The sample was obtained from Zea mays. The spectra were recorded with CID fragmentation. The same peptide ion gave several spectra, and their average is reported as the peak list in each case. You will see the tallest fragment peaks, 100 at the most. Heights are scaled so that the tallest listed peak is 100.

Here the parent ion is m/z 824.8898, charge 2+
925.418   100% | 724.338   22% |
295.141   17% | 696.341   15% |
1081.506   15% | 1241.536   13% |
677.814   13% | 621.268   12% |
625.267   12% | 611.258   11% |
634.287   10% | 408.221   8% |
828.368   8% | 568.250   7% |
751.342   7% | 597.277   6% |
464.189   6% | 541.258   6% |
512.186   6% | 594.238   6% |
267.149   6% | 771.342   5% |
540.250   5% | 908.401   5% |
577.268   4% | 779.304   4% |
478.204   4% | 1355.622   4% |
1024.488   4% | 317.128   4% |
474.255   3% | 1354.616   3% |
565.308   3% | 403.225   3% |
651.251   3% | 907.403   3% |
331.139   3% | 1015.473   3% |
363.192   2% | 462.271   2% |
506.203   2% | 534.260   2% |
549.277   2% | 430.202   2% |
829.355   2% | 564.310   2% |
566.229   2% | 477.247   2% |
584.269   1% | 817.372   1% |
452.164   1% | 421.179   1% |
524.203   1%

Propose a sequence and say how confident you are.
FFIC[Carbamidomethyl]GVPGHC[Carbamidomethyl]AAGQK [0.99]

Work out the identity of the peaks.
403.225 (y4); 474.255 (y5); 634.287 (y6); 771.342 (y7); 828.368 (y8); 925.418 (y9); 1024.488 (y10); 1081.506 (y11); 541.258 (y11^2+); 1241.536 (y12); 621.268 (y12^2+); 1354.616 (y13); 677.814 (y13^2+); 751.342 (y14^2+); 295.141 (b2); 408.221 (b3); 568.250 (b4); 625.267 (b5); 724.338 (b6); 1015.473 (b9); 908.401 (y9-17); 267.149 (a2); 540.250 (a4); 597.277 (a5); 696.341 (a6); 317.128 (int. C[Carbamidomethyl]GV); 331.139 (int. IC[Carbamidomethyl]G); 421.179 (int. FIC[Carbamidomethyl]); 430.202 (int. IC[Carbamidomethyl]GV); 452.164 (int. PGHC[Carbamidomethyl]); 478.204 (int. FIC[Carbamidomethyl]G); 594.238 (int. PGHC[Carbamidomethyl]AA); 1355.622 (y13 iso1)

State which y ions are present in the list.
y4, y5, y6, y7, y8, y9, y10, y11, y12, y13 and y14.

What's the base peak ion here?
Ion y9 is the peak at m/z 925.418: the last 9 residues (PGHCAAGQK), charge 1+.

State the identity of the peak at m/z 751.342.
Peak m/z 751.342 -> y14^2+: the last 14 residues (FICGVPGHCAAGQK), charge 2+.